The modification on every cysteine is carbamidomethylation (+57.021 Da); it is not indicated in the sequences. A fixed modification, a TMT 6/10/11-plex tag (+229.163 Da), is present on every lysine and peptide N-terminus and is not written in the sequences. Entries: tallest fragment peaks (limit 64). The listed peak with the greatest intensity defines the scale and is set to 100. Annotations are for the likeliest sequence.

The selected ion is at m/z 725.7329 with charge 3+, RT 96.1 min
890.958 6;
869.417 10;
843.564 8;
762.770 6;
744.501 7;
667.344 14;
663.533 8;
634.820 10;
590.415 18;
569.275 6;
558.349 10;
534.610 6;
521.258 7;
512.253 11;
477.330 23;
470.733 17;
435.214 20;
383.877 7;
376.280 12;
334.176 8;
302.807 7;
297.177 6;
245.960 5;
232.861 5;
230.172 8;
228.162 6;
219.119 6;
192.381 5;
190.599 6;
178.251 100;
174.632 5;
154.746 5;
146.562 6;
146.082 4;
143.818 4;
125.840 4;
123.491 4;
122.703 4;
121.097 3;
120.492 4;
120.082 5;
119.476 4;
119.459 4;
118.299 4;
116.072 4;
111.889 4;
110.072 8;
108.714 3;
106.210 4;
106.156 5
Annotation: 376.280 -> y1 +K; 477.330 -> y2 +T; 590.415 -> y3 +L; 667.344 -> b4; 334.176 -> b4(2+); 869.417 -> b5 +W[+15.9949]; 435.214 -> b5(2+); 470.733 -> b6(2+) +A; 521.258 -> b7(2+) +T; 634.820 -> b9(2+) +NL; 843.564 -> y6-CH4SO; 512.253 -> b7-H2O(2+); 569.275 -> b8-H2O(2+); 110.072 -> imm(H); 230.172 -> tag ion
Proposed peptides:
1. QHGDW[+15.9949]ATNLAM[+15.9949]VLTK [strong]
PTMs: oxidation on W5 and oxidation on M11 | Calculated monoisotopic mass: 2174.1560 Da | Share of listed intensity explained: 40% | Bond coverage: 8 of 14 | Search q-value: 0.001 | Source protein: Arginine--tRNA ligase (argS, B8FZ89) | Protein positions: 45-59 | Taxon: Desulfitobacterium hafniense | Measured neutral mass: 2174.177 Da | Residues the ladder does not order: Q1-D4, N8-L9, A10-V12

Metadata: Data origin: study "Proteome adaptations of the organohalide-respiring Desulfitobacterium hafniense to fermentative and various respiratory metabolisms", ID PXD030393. The origin of the sample is Desulfitobacterium hafniense DCB-2. Sample details: strain: DCB-2; material: cells; extract: OFF-Gel peptide fraction; fraction: 09. Peptides were produced with trypsin as the protease. Fragment spectra were generated by HCD and measured on Orbitrap Fusion Lumos.